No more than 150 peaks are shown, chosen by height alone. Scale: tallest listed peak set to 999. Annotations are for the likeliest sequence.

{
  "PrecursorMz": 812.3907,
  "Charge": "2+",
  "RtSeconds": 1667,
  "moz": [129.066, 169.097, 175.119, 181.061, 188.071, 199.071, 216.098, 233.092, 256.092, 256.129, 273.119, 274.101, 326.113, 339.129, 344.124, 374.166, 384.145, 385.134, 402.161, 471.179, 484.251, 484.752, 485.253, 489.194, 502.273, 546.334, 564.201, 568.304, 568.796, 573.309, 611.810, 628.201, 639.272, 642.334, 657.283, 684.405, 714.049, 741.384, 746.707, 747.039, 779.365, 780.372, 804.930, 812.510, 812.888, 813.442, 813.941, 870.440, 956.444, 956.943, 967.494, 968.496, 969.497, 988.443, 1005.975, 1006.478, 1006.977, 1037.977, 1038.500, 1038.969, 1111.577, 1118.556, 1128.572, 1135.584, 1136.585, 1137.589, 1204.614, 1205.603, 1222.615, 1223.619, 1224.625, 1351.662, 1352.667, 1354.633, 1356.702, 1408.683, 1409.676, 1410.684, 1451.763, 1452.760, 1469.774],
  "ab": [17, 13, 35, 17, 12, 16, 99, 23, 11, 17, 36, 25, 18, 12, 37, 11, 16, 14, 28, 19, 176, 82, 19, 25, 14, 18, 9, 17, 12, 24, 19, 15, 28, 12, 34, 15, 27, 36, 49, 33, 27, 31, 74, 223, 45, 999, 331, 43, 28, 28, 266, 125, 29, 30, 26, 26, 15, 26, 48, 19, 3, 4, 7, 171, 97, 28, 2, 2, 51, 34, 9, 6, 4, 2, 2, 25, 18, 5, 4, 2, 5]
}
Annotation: [(967.494, "y9"), (484.251, "y9^2"), (1135.584, "y11"), (968.496, "y9 M+1"), (216.098, "b2"), (1136.585, "y11 M+1"), (484.752, "y9^2 M+1"), (1222.615, "y12"), (870.440, "y8"), (273.119, "b3"), (175.119, "y1"), (1223.619, "y12 M+1"), (657.283, "b7"), (969.497, "y9 M+2"), (639.272, "b7-H2O"), (402.161, "b4"), (1137.589, "y11 M+2"), (489.194, "b5"), (1408.683, "y14"), (274.101, "internal GES"), (573.309, "y5"), (485.253, "y9^2 M+2"), (611.810, "y12^2"), (471.179, "b5-H2O"), (1409.676, "y14 M+1"), (256.129, "internal SPA"), (199.071, "b2-NH3"), (385.134, "b4-NH3"), (502.273, "y4"), (169.097, "internal PA"), (256.092, "b3-NH3"), (374.166, "a4"), (1224.625, "y12 M+2"), (1351.662, "y13"), (1410.684, "y14 M+2"), (1352.667, "y13 M+1"), (1118.556, "y11-NH3"), (1204.614, "y12-H2O")]
Peptide candidates:
1. SQGESPAPPAEAAQQR 0.99
Theoretical neutral mass: 1622.7649 Da
Precursor mass error: +1.2 ppm
Share of listed intensity explained: 41%
Cleavages seen: 9 of 15
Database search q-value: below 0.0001
Protein match: Methylcytosine dioxygenase TET2 (Tet2, Q4JK59)
Protein positions: 850-865
Species: Mus musculus
Observed mass: 1622.767 Da

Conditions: The sample derives from Mus musculus. The sample: material: nuclear extract; extract: GFP-trap immunoprecipitate. Proteolysis was carried out with trypsin. Instrument used: Q Exactive HF-X. Fragmentation used: HCD.